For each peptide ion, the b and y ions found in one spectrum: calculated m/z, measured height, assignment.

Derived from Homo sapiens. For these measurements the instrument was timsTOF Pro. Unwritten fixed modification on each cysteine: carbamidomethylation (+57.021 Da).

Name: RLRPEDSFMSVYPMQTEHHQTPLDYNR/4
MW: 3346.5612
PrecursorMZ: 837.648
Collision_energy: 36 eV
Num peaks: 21
284.130 490 y4++
384.212 999 b6++
452.225 578 y3+
566.782 441 b9++
572.281 441 y9++
610.298 284 b10++
640.810 470 y10++
659.832 744 b11++
680.336 196 y5+
755.855 245 y12++
767.416 98 b6+
777.389 137 y6+
855.411 235 b14++
878.437 411 y7+
933.931 588 y15++
1006.495 108 y8+
1034.485 225 b17++
1064.997 127 y17++
1103.014 450 b18++
1143.554 108 y9+
1291.084 333 y21++

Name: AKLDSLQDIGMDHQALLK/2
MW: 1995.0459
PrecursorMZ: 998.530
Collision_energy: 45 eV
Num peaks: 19
313.223 865 b3+
373.281 999 y3+
428.250 820 b4+
444.318 924 y4+
515.282 179 b5+
572.377 686 y5+
628.366 194 b6+
709.436 865 y6+
756.425 611 b7+
824.462 358 y7+
871.452 671 b8+
955.503 343 y8+
984.536 716 b9+
1012.524 581 y9+
1125.609 149 y10+
1287.625 164 b12+
1368.694 388 y12+
1424.684 432 b13+
1623.780 328 b15+

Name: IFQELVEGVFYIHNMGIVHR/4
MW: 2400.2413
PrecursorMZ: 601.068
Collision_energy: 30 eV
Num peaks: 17
261.160 366 b2+
312.178 611 y2+
389.218 122 b3+
411.246 966 y3+
482.251 977 y8++
518.261 699 b4+
538.793 289 y9++
581.352 433 y5+
620.324 477 y10++
631.345 122 b5+
693.859 999 y11++
712.392 611 y6+
826.435 344 y7+
836.425 566 y14++
916.477 289 b8+
939.466 222 b16++
963.494 477 y8+